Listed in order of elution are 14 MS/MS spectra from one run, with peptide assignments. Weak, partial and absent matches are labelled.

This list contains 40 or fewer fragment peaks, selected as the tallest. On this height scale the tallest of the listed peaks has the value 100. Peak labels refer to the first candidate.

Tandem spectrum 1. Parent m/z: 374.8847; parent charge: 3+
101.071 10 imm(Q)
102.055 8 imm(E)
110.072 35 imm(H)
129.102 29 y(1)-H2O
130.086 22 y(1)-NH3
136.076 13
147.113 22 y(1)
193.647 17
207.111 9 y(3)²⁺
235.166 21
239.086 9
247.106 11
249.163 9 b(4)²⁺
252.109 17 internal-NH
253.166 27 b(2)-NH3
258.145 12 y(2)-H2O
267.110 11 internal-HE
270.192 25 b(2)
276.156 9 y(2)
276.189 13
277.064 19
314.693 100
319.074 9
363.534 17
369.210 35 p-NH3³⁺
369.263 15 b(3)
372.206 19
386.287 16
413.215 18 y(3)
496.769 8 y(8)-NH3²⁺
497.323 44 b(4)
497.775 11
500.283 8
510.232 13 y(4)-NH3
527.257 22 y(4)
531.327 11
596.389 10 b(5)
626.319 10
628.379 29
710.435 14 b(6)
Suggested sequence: LRVQVNHEK (secure)
Mass error: +1.5 ppm; Intensity explained: 56%; Precursor neutral mass: 1121.632 Da

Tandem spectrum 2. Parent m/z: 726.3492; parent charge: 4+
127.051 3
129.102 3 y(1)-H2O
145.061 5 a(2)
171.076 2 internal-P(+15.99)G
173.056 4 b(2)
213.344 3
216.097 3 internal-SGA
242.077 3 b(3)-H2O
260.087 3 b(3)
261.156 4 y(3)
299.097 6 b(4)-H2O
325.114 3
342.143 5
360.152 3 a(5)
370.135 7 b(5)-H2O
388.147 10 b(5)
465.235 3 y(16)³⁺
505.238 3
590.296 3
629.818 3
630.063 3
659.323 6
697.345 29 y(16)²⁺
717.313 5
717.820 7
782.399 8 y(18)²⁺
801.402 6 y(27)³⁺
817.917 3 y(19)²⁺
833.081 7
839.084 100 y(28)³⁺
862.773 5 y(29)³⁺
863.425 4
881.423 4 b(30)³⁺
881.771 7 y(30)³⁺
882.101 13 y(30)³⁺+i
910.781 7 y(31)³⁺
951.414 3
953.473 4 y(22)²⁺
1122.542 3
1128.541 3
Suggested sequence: GDSGAP(+15.99)GERGPP(+15.99)GTAGIP(+15.99)GARGGAGPP(+15.99)GPEGGK (outside chance)
Precursor neutral mass: 2901.368 Da

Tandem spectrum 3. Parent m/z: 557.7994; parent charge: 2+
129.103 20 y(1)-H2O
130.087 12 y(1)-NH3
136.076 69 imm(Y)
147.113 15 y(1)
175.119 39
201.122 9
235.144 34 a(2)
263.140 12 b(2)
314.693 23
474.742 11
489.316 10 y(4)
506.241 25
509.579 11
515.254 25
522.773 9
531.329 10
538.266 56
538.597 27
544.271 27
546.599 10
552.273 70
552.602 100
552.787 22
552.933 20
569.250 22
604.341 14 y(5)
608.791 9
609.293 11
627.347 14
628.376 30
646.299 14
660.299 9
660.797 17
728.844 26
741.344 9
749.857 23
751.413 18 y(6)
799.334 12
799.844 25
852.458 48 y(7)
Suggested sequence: VYTFN(+0.98)SVRK (secure)
Mass error: +2.1 ppm; Intensity explained: 26%; Precursor neutral mass: 1113.584 Da

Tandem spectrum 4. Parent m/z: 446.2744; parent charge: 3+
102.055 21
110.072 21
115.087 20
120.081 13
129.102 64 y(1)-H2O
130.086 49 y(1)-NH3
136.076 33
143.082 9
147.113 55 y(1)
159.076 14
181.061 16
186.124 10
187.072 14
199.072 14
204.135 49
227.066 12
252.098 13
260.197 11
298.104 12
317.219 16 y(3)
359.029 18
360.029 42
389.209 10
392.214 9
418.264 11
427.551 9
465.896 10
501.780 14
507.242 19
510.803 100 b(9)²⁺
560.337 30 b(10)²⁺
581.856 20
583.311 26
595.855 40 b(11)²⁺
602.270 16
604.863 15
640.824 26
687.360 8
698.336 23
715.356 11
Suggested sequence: SRVPVIRPDVAK (favoured)
Precursor neutral mass: 1335.801 Da

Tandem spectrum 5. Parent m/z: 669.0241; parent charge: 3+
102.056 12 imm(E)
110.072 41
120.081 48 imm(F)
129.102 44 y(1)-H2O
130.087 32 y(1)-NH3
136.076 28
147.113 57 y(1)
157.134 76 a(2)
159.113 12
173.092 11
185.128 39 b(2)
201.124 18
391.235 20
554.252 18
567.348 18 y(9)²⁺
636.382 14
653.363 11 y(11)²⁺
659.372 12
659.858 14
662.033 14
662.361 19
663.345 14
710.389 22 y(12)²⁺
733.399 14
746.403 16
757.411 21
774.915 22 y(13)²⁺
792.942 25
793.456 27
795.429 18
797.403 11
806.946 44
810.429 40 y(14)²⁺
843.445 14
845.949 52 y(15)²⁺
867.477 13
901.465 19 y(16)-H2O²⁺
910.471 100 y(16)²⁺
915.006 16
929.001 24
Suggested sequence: AIEAAENGDFSEVRRVLK at M+1 (probable)
Intensity explained: 55%; Precursor neutral mass: 2004.050 Da (M+1 peak)

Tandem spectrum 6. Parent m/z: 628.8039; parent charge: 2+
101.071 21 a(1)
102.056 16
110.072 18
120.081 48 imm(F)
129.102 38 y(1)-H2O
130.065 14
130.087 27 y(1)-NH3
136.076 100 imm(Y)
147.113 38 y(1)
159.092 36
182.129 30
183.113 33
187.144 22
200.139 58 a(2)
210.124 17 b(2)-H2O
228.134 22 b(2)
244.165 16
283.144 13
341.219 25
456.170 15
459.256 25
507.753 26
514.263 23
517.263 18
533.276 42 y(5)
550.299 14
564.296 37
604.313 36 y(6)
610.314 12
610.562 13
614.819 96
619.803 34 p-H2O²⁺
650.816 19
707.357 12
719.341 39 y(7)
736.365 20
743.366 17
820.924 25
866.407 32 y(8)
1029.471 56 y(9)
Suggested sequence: QVYFDAPSCVK (secure)
Mass error: +2.0 ppm; Intensity explained: 51%; Precursor neutral mass: 1255.593 Da

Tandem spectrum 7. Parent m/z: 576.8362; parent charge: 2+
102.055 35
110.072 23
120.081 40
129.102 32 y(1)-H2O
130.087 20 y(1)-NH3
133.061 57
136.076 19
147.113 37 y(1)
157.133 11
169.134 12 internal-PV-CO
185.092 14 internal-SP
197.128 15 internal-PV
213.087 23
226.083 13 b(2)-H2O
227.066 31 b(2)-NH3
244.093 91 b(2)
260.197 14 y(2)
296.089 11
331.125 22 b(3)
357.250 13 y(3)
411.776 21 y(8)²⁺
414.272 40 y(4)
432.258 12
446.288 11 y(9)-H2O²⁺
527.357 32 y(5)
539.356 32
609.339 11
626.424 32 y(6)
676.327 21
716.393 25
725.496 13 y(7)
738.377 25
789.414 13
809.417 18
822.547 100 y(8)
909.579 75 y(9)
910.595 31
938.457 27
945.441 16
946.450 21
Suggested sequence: N(+0.98)QSPVVLGPIK (probable); or NQ(+0.98)SPVVLGPIK (outside chance)
Positional isomers that this scan does not fully resolve.
Mass error: +2.4 ppm; Intensity explained: 58%; Precursor neutral mass: 1151.658 Da

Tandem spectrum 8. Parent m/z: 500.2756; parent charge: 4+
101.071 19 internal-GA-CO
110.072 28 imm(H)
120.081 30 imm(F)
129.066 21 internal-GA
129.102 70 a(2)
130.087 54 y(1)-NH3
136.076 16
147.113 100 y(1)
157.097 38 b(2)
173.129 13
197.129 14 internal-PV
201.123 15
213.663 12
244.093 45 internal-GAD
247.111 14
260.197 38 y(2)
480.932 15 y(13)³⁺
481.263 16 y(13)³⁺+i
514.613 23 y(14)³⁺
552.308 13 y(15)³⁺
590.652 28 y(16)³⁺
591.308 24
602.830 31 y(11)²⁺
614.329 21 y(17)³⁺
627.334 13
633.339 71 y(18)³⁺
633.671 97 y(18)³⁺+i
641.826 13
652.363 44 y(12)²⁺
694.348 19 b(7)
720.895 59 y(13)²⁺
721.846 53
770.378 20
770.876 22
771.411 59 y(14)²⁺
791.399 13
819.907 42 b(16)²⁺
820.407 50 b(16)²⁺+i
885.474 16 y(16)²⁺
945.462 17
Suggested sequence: VGADLTHVFCAREAAPVIK at M+1 (secure)
Intensity explained: 81%; Precursor neutral mass: 1997.073 Da (M+1 peak)

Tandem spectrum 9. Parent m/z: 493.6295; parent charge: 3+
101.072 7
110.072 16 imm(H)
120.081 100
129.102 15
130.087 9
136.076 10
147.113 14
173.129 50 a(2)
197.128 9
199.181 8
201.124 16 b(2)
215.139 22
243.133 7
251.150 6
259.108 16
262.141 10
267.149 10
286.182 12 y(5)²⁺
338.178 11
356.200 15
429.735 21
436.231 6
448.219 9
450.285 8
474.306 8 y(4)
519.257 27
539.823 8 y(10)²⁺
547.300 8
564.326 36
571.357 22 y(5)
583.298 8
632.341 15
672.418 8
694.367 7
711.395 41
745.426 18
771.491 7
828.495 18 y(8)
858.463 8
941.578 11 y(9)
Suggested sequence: TVSLHLGVTPSVLR (probable)
Mass error: +3.4 ppm; Intensity explained: 25%; Precursor neutral mass: 1477.867 Da

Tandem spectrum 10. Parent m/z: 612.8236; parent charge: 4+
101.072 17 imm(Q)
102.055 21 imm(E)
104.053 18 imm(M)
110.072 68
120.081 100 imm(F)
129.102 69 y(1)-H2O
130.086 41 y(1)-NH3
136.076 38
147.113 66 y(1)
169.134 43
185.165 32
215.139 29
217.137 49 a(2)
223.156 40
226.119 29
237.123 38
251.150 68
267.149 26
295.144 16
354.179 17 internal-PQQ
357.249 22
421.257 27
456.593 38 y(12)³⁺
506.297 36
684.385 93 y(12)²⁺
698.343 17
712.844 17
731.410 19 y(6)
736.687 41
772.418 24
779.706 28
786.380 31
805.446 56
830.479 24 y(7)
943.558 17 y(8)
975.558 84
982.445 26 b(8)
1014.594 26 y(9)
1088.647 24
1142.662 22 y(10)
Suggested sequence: IMESFKN(+0.98)MVPQQALVIREGEK (favoured)
Precursor neutral mass: 2447.265 Da

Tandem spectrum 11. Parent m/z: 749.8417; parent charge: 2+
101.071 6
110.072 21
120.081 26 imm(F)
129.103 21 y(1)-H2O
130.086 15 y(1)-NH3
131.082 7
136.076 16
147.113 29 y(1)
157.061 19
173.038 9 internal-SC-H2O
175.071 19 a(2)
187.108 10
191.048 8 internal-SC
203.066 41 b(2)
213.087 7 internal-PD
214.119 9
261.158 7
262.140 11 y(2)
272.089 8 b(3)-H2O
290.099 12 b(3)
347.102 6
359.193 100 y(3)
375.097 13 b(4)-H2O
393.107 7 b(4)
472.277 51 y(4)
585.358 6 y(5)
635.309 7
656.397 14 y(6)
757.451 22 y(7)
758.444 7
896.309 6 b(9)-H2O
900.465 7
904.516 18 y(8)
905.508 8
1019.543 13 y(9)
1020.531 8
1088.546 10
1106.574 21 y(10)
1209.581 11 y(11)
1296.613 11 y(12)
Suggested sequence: SDSCSDFTAILPDK (secure)
Mass error: +2.1 ppm; Intensity explained: 77%; Precursor neutral mass: 1497.669 Da

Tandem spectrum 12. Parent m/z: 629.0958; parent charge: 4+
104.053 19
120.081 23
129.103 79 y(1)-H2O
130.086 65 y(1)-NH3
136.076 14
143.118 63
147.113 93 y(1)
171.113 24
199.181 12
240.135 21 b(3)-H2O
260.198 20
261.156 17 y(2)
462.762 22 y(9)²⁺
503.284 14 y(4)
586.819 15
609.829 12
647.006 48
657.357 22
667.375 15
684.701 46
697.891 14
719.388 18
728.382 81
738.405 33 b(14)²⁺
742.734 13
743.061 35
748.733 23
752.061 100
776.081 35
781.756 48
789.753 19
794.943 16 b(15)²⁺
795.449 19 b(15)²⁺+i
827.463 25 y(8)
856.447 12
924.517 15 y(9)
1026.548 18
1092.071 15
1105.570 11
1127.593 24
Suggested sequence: GTVIIIANHGDRIDIPPGAVLENK at M+1 (favoured); or GTVIIIAN(+0.98)HGDRIDIPPGAVLENK (outside chance)
A deamidated peptide is hard to tell from a heavier isotope of the unmodified one.
Precursor neutral mass: 2512.354 Da (M+1 peak)

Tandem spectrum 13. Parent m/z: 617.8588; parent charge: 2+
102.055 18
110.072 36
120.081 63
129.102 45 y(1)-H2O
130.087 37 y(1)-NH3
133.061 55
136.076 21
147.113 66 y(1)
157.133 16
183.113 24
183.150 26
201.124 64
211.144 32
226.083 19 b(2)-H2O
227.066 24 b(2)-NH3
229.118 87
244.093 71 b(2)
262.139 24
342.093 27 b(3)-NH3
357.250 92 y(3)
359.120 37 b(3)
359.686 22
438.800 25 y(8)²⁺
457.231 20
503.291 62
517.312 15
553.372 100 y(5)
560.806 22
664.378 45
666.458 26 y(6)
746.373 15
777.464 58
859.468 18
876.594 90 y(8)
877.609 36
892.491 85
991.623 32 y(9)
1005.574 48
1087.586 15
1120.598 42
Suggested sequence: N(+0.98)QDPIIPVPLK (probable); or NQ(+0.98)DPIIPVPLK (outside chance)
Positional isomers that this scan does not fully resolve.
Mass error: +5.0 ppm; Intensity explained: 42%; Precursor neutral mass: 1233.703 Da

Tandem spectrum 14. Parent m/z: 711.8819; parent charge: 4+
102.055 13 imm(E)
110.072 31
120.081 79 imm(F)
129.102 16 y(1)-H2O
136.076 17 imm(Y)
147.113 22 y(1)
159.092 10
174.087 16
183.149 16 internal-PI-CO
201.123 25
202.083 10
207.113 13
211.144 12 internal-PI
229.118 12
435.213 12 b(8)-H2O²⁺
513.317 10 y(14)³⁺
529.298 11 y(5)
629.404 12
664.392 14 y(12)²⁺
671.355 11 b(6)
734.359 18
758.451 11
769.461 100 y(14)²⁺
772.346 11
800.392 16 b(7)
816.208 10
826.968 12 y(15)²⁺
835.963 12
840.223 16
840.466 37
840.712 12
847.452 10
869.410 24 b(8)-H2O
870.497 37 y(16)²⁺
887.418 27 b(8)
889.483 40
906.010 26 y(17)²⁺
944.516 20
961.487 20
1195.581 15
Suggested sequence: NVREATESFASDPILYRPVAVALD(-18.01)TK (outside chance); or NVREATESFASDPILYRPVAVALDT(-18.01)K (outside chance)
Positional isomers that this scan does not fully resolve.
Precursor neutral mass: 2843.498 Da

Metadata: Origin (species): Mus musculus. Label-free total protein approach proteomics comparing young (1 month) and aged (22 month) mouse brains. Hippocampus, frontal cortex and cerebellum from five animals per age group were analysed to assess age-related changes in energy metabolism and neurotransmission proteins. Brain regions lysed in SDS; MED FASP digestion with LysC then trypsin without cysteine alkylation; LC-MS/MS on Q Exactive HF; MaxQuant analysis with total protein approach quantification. Sample details: strain: C57BL/10J; extract: SDS lysate, MED FASP LysC and trypsin digest. The digest was prepared with trypsin. Fragment spectra were generated by HCD and measured on Q Exactive HF.